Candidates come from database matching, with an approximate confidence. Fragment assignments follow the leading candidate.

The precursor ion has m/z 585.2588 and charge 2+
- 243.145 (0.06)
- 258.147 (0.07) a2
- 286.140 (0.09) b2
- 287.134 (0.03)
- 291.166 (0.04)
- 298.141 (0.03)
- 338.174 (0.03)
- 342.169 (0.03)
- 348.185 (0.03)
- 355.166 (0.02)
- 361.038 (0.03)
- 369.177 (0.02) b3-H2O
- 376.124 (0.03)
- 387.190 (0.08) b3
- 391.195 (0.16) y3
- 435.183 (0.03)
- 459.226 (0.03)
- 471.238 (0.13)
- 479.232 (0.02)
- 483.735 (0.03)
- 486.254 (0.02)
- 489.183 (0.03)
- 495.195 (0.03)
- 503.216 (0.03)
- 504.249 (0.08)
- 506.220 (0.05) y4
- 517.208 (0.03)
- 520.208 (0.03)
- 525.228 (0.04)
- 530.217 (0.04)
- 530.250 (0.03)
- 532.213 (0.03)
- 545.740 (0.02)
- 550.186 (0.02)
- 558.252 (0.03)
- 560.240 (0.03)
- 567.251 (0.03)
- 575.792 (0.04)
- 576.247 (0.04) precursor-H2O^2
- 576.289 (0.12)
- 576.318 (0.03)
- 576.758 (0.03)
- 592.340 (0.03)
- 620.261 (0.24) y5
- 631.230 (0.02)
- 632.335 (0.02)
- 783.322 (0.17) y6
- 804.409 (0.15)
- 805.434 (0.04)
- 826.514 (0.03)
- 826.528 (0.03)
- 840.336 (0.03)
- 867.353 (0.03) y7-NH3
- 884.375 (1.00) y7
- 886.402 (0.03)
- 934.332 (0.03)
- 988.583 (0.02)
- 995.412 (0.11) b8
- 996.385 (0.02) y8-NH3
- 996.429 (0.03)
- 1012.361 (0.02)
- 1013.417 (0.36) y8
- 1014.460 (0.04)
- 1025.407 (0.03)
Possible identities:
  (cam)-VETYNDESR [80%]
  other [20%]

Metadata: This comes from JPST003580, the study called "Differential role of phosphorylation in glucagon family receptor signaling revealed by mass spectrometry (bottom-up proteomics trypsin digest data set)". The sample was taken from Homo sapiens. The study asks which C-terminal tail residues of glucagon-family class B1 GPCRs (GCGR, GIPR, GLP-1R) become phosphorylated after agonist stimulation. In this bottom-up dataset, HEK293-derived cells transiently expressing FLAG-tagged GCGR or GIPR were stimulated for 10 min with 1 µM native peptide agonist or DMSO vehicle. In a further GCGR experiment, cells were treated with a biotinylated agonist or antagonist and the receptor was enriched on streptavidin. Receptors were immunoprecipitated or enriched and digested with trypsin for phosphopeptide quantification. Recorded for this sample: strain: FreeStyle 293-F; material: cells; treatment: vehicle (DMSO); time: 10 min. Proteins were cut into peptides with trypsin.